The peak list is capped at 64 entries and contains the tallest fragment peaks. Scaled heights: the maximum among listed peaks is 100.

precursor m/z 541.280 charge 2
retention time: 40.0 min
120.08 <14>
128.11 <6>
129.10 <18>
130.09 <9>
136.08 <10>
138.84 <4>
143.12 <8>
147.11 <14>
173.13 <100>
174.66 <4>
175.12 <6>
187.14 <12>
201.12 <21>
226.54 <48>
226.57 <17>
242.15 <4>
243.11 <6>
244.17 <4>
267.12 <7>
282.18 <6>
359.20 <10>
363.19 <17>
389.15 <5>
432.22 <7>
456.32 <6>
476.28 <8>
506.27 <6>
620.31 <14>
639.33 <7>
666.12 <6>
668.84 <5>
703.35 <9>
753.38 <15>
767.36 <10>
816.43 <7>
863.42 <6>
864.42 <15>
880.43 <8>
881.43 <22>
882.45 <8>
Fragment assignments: 129.10 -> y1-H2O | 130.09 -> y1-NH3 | 136.08 -> immonium Y | 147.11 -> y1 | 173.13 -> a2 | 201.12 -> b2 | 242.15 -> internal-LQ | 243.11 -> internal-QN | 363.19 -> y3 | 432.22 -> y7-H2O^2 | 476.28 -> y4 | 639.33 -> y5 | 753.38 -> y6 | 863.42 -> y7-H2O | 864.42 -> y7-NH3 | 881.43 -> y7
Best candidate: SLQNYLSEK (99%)
Chemical formula: C47H76N12O17
Theoretical neutral mass: 1080.5451 Da
Share of listed intensity explained: 55%
Cleavages seen: 6 of 8
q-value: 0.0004
Precursor neutral mass: 1080.545 Da

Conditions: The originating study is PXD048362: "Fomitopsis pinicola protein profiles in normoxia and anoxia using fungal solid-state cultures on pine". The sample originates from Fomitopsis pinicola. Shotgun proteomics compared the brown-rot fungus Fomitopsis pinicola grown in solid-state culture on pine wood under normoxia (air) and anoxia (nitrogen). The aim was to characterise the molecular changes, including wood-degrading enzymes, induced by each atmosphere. Digestion protease: trypsin. Data acquired on Orbitrap Exploris 480.